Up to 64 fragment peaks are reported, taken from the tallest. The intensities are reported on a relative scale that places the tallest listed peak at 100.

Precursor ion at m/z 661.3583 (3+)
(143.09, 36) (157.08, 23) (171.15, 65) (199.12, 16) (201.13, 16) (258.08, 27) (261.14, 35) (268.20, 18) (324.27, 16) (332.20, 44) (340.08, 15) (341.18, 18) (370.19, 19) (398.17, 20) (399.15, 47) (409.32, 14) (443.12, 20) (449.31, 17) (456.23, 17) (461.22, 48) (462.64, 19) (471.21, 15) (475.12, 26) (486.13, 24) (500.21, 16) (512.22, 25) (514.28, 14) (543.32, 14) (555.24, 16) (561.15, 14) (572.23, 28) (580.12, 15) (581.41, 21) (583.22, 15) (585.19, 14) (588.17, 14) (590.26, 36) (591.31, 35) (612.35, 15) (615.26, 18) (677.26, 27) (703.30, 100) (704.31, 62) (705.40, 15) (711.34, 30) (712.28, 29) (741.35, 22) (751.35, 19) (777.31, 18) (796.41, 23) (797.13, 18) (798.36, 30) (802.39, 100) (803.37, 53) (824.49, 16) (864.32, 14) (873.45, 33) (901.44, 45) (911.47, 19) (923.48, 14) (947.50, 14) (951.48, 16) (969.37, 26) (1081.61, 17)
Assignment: GLSPWDIAAGIVVLEEAGGK
Confidence in the match: 0.99
Other possibilities: nothing close
PTMs: none; Chemical formula: C90H144N22O28; Error: +0.5 ppm; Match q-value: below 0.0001; Species: Trichodesmium erythraeum; Order taken from the database: G1-L2, P4-A9, G10-I11, G18-K20
Matched peaks:
a2	143.09
b2	171.15
b3	258.08
y3	261.14
y4	332.20
y5	461.22
y6-H2O or y12++	572.23
y6	590.26
y7	703.30
a7	741.35
b7-H2O	751.35
y8	802.39
y8 iso1	803.37
y9	901.44
b9	911.47
b11	1081.61

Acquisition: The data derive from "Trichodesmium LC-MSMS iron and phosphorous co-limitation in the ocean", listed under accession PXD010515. Sample source (organism): Trichodesmium erythraeum IMS101. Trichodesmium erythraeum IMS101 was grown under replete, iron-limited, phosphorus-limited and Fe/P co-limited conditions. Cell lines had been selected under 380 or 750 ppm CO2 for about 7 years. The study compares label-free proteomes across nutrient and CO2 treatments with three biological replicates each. Experimental condition: strain: IMS101. Proteolysis: trypsin. MS used: Orbitrap Fusion. Fragment tolerance: 0.5 m/z.